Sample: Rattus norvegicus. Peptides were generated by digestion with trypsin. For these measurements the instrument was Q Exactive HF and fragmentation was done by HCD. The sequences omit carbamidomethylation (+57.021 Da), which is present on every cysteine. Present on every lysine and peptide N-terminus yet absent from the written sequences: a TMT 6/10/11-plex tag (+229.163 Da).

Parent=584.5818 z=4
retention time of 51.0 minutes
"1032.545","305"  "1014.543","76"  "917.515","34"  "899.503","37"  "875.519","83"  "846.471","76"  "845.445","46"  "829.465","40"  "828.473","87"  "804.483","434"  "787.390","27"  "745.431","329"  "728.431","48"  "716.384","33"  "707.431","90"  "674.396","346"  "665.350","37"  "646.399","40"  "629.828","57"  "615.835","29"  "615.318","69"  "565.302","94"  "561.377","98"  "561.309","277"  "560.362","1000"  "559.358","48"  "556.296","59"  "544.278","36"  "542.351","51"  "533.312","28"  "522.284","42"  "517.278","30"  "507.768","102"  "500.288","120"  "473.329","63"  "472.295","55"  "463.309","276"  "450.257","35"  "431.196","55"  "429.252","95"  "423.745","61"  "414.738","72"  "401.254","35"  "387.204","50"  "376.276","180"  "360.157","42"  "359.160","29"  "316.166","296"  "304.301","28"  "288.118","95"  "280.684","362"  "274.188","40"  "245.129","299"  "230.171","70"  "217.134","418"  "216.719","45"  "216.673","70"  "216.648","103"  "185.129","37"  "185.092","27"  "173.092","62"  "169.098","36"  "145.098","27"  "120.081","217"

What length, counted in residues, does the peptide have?
18 amino acid residues.

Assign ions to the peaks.
120.081 [imm(F)] | 145.098 [AT-CO internal] | 169.098 [AP internal] | 173.092 [AT internal] | 185.092 [PS internal] | 185.129 [LA internal] | 217.134 [PF-CO internal] | 230.171 [cleaved tag] | 245.129 [PF internal] | 280.684 [y3++] | 288.118 [TAD internal] | 316.166 [PFA internal] | 359.160 [ATAD internal] | 360.157 [DPF internal] | 376.276 [y1+] | 429.252 [PFAL internal] | 431.196 [ADPF internal] | 463.309 [y2+] | 500.288 [PFALA internal] | 533.312 [a3+] | 542.351 [y3-H2O+] | 560.362 [y3+] | 561.309 [b3+] | 646.399 [a4+] | 674.396 [b4+] | 707.431 [y4+] | 745.431 [b5+] | 804.483 [y5+] | 828.473 [b6-H2O+] | 846.471 [b6+] | 875.519 [y6+] | 899.503 [b7-H2O+] | 917.515 [b7+] | 1032.545 [b8+]

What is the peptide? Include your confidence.
  TTELATADPFALAPFPSK, near certain